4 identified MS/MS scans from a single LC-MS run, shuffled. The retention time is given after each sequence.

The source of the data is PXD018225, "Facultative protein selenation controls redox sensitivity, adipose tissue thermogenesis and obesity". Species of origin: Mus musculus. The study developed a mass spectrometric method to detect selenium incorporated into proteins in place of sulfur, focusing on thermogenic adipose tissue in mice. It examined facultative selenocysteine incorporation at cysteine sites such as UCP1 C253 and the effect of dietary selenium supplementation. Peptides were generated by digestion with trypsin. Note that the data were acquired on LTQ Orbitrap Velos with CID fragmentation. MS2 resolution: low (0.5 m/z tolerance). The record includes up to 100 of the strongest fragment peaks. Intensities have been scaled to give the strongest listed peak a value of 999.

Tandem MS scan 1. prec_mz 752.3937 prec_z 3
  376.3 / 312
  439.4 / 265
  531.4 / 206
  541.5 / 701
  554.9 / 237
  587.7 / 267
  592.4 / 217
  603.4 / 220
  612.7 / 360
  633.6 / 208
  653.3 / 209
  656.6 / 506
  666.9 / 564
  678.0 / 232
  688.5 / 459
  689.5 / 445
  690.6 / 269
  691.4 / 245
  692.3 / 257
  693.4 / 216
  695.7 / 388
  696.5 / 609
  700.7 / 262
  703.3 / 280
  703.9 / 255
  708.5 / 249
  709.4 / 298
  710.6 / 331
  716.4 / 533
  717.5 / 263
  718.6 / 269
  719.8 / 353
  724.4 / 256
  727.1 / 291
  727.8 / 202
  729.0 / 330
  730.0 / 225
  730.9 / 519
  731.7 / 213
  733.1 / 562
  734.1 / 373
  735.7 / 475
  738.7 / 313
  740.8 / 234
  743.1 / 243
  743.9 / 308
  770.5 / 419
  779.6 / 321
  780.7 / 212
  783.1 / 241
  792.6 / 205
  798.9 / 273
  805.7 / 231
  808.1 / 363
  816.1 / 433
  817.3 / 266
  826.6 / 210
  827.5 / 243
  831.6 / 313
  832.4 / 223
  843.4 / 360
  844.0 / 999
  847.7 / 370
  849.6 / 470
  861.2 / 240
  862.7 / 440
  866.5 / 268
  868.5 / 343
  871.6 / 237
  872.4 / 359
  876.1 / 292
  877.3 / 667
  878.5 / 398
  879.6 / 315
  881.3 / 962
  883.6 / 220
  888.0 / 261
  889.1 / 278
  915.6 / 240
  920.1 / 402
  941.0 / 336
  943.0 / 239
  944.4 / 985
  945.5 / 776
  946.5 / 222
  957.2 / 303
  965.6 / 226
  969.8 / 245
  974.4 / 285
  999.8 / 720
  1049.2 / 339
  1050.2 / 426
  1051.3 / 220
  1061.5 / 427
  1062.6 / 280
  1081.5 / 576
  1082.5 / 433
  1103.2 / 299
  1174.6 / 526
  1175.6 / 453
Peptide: [TMT6plex]-NPTFMGLALHC[Nethylmaleimide]IANVGSR
Conf.: confident
Peak identities:
mz,ion
603.4,y_6
716.4,y_7
944.4,y_8
1081.5,y_9
541.5,y_9^2
633.6,y_11^2
718.6,y_13^2
1061.5,b_8
1174.6,b_9
656.6,b_10^2
770.5,b_11^2
862.7,b_13^2
717.5,y_7 iso1
1062.6,b_8 iso1
1082.5,y_9 iso1
1175.6,b_9 iso1
RT (min): 97.8

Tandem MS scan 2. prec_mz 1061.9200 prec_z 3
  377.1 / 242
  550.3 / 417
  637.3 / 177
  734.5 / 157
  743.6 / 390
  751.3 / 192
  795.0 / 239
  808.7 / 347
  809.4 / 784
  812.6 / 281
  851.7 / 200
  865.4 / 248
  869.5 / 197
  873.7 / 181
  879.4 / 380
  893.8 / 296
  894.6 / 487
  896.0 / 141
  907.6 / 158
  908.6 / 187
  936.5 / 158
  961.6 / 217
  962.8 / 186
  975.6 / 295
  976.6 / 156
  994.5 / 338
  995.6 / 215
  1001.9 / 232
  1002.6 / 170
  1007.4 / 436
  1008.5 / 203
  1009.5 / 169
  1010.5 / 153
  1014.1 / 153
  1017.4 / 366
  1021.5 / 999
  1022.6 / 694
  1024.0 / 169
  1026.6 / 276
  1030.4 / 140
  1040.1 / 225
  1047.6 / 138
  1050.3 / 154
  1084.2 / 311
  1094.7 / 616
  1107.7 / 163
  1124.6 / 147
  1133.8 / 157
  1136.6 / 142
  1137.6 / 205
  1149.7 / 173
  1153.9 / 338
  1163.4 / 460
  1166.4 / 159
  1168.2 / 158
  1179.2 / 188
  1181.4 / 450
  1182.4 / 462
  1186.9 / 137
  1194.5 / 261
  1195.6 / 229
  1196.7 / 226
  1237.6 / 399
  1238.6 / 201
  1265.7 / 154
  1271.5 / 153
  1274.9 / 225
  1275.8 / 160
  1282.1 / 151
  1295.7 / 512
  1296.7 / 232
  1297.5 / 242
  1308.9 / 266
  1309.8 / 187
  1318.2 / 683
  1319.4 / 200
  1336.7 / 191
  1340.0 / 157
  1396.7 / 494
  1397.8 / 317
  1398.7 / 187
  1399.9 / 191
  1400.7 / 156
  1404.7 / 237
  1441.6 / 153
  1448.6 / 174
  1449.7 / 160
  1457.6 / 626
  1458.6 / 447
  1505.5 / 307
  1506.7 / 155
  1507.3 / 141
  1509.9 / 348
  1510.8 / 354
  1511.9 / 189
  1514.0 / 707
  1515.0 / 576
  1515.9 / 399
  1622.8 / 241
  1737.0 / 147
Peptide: [TMT6plex]-FMENQGASSPGILILTTSLSK[TMT6plex]PFMR
Conf.: confident
Peak identities:
mz,ion
550.3,y_4
907.6,y_5
994.5,y_6
1107.7,y_7
1295.7,y_9
1396.7,y_10
1509.9,y_11
1622.8,y_12
1124.6,y_19^2
377.1,b_1
637.3,b_3
751.3,b_4
879.4,b_5
936.5,b_6
1007.4,b_7
1094.7,b_8
1181.4,b_9
1448.6,b_12
894.6,b_15^2
1505.5,b_24^2
1308.9,b_21-18^2
1008.5,b_7 iso1
1296.7,y_9 iso1
1397.8,y_10 iso1
1449.7,b_12 iso1
1510.8,y_11 iso1
RT (min): 123.9

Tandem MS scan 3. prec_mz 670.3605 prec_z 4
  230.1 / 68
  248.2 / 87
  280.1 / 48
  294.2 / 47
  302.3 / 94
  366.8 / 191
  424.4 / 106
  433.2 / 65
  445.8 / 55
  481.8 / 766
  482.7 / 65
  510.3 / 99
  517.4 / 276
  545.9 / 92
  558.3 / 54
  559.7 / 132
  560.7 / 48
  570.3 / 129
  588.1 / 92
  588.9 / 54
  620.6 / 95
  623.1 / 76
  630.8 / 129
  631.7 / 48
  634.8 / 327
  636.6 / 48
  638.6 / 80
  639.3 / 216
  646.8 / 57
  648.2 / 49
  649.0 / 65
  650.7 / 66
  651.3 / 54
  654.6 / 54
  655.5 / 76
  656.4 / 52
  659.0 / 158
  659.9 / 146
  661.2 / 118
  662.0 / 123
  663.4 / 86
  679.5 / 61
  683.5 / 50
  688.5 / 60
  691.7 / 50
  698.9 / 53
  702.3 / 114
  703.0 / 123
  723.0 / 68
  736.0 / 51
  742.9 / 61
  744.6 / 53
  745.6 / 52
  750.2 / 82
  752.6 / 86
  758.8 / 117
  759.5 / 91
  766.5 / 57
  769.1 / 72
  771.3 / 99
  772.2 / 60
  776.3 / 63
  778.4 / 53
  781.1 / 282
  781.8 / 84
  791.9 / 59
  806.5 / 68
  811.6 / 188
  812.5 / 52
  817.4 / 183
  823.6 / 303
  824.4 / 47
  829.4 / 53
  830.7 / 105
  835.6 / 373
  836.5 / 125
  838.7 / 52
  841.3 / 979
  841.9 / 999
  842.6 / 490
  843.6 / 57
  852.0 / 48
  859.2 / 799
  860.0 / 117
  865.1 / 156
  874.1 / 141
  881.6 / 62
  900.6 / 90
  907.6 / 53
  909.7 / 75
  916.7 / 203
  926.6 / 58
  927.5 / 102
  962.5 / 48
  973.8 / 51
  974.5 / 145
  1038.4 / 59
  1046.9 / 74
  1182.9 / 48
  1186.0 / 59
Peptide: [TMT6plex]-K[TMT6plex]MEDGVGC[Nethylmaleimide]LETAEEAK[TMT6plex]R
Conf.: confident
Peak identities:
mz,ion
302.3,y_3^2
366.8,y_4^2
517.4,y_7^2
638.6,y_9^2
752.6,y_10^2
781.1,y_11^2
830.7,y_12^2
859.2,y_13^2
916.7,y_14^2
424.4,b_3^2
962.5,b_4
481.8,b_4^2
510.3,b_5^2
559.7,b_6^2
702.3,b_8^2
758.8,b_9^2
823.6,b_10^2
874.1,b_11^2
909.7,b_12^2
835.6,b_16^3
865.1,b_11-18^2
900.6,b_12-18^2
RT (min): 34.1

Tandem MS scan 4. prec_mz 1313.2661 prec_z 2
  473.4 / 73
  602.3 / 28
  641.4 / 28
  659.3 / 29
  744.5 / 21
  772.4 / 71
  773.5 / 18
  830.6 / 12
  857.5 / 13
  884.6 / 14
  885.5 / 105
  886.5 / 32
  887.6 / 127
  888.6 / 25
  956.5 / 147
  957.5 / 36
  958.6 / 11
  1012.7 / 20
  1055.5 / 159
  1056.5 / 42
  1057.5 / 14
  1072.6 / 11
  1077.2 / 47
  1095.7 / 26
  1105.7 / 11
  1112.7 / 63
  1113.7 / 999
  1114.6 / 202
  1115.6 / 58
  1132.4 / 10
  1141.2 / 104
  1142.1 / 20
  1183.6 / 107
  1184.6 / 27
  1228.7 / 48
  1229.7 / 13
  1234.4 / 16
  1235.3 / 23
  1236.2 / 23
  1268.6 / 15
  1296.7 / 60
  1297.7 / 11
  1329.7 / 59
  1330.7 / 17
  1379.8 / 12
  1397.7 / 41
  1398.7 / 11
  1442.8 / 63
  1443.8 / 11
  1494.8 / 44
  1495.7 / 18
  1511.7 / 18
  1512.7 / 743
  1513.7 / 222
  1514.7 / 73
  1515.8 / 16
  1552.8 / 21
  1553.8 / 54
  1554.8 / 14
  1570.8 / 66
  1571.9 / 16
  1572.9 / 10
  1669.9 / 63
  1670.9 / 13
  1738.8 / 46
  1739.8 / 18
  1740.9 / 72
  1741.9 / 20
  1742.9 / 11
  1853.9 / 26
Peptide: [TMT6plex]-DAGEGLLAVQITDPEGK[TMT6plex]PK[TMT6plex]
Conf.: confident
Peak identities:
mz,ion
830.6,y_3
887.6,y_4
1113.7,y_6
1228.7,y_7
1329.7,y_8
1442.8,y_9
1570.8,y_10
1669.9,y_11
1740.9,y_12
1853.9,y_13
1012.7,y_15^2
1141.2,y_18^2
602.3,b_4
659.3,b_5
772.4,b_6
885.5,b_7
956.5,b_8
1055.5,b_9
1183.6,b_10
1296.7,b_11
1397.7,b_12
1512.7,b_13
1738.8,b_15
1095.7,y_6-18
1552.8,y_10-18
1553.8,y_10-17
641.4,b_5-18
1494.8,b_13-18
744.5,a_6
773.5,b_6 iso1
886.5,b_7 iso1
888.6,y_4 iso1
957.5,b_8 iso1
1056.5,b_9 iso1
1114.6,y_6 iso1
1184.6,b_10 iso1
1229.7,y_7 iso1
1297.7,b_11 iso1
1330.7,y_8 iso1
1398.7,b_12 iso1
1443.8,y_9 iso1
1513.7,b_13 iso1
1554.8,y_10-17 iso1
1571.9,y_10 iso1
1670.9,y_11 iso1
1739.8,b_15 iso1
1741.9,y_12 iso1
RT (min): 55.1